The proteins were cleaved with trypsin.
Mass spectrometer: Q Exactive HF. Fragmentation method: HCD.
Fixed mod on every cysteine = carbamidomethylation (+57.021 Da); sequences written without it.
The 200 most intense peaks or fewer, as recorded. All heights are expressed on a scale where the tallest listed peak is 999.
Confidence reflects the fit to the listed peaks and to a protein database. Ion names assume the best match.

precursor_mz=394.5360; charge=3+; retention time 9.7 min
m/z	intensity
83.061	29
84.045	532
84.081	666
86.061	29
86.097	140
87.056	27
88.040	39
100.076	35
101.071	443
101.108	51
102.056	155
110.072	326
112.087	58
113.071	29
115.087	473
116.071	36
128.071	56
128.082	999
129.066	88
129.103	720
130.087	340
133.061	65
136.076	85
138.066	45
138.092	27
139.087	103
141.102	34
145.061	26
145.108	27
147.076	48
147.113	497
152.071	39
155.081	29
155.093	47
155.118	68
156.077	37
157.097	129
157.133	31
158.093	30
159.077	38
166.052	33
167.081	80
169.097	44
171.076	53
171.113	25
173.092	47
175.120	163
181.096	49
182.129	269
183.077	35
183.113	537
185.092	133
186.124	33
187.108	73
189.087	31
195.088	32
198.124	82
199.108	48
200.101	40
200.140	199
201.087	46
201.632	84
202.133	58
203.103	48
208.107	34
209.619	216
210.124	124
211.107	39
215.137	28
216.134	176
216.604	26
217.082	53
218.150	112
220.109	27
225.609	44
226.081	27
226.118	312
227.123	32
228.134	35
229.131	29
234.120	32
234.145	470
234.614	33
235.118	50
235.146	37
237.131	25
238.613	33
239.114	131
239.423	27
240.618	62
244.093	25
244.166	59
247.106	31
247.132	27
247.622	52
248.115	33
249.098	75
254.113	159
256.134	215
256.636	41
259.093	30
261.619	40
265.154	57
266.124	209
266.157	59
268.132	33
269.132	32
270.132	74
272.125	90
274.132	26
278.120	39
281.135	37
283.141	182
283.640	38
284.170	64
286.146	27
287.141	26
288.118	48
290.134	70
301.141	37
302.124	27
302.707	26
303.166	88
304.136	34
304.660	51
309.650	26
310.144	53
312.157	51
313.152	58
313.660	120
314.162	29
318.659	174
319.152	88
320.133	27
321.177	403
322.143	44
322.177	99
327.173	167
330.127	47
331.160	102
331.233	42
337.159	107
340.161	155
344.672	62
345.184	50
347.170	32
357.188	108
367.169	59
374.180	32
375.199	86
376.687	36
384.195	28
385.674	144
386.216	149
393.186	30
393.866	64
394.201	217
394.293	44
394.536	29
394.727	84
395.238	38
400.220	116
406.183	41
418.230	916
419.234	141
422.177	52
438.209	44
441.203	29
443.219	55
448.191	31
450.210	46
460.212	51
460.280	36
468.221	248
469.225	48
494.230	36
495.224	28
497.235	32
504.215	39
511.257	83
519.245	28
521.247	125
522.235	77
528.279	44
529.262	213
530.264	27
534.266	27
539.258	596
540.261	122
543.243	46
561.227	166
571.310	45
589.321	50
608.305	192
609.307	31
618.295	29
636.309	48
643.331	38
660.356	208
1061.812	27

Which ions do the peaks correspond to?
147.113 -> y1+; 234.145 -> y2+; 321.177 -> y3+; 418.230 -> y4+; 209.619 -> y4++; 327.173 -> y9+++; 203.103 -> b2+; 340.161 -> b3+; 468.221 -> b4+; 234.614 -> b4++; 539.258 -> b5+; 270.132 -> b5++; 636.309 -> b6+; 318.659 -> b6++; 129.103 -> y1-H2O+; 130.087 -> y1-NH3+; 216.134 -> y2-H2O+; 303.166 -> y3-H2O+; 400.220 -> y4-H2O+; 528.279 -> y5-H2O+; 529.262 -> y5-NH3+; 313.660 -> y6-NH3++; 185.092 -> b2-H2O+; 450.210 -> b4-H2O+; 225.609 -> b4-H2O++; 521.247 -> b5-H2O+; 522.235 -> b5-NH3+; 261.619 -> b5-NH3++; 618.295 -> b6-H2O+; 309.650 -> b6-H2O++; 310.144 -> b6-NH3++; 394.536 -> precursor+++; 254.113 -> int PSS-H2O; 272.125 -> int PSS; 313.152 -> int QPS; 438.209 -> int THQA; 497.235 -> int PQPSS; 84.045 -> Q-NH3 immonium; 84.081 -> K-NH3 immonium; 101.071 -> Q immonium; 101.108 -> K immonium; 110.072 -> H immonium; 235.146 -> y2+ iso1; 314.162 -> y6-NH3++ iso1; 322.177 -> y3+ iso1; 419.234 -> y4+ iso1; 469.225 -> b4+ iso1; 530.264 -> y5-NH3+ iso1; 540.261 -> b5+ iso1

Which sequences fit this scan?
TTHQAPQPSSK
Assignment confidence: 99%
Likely also present: KAEELAK [z=2] - 200.140 -> b2+; 218.150 -> y2+; 331.233 -> y3+; 460.280 -> y4+; 571.310 -> b5+; 589.321 -> y5+; 660.356 -> y6+